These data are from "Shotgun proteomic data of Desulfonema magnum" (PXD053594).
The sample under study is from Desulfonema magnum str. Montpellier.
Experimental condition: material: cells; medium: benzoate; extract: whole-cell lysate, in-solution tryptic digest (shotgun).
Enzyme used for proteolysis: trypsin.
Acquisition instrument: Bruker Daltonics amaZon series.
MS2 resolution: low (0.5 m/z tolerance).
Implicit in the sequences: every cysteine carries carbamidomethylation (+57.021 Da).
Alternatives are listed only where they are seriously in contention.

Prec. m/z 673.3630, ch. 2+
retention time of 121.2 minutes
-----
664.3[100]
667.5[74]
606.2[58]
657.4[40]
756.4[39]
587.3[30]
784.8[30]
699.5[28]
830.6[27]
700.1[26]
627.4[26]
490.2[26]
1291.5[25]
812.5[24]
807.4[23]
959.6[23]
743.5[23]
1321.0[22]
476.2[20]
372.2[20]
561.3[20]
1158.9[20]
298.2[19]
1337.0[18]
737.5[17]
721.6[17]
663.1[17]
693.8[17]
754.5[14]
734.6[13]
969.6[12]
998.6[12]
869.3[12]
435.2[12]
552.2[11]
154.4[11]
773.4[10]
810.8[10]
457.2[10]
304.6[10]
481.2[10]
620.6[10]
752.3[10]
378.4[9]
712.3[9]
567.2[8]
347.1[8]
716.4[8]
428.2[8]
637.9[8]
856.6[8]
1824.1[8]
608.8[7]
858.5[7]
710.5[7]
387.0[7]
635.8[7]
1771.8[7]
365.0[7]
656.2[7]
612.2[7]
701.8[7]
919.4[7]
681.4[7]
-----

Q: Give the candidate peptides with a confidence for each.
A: ADSIEGLVALTEK, probability 0.98

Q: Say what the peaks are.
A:
664.3	p-H2O++
756.4	y(7)-NH3+
830.6	y(8)+
490.2	y(4)+
812.5	y(8)-H2O+
959.6	y(9)+
561.3	y(5)+
969.6	b(10)+
773.4	y(7)+
378.4	y(7)-H2O++
637.9	y(12)++
856.6	b(9)+
387.0	b(4)+

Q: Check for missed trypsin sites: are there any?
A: Missed sites: 0.

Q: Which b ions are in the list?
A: b4, b9 and b10.

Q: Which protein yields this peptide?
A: Acetyl-CoA decarbonylase/synthase complex, subunit gamma (cdhE, A0A975BHJ2), residues 208 to 220.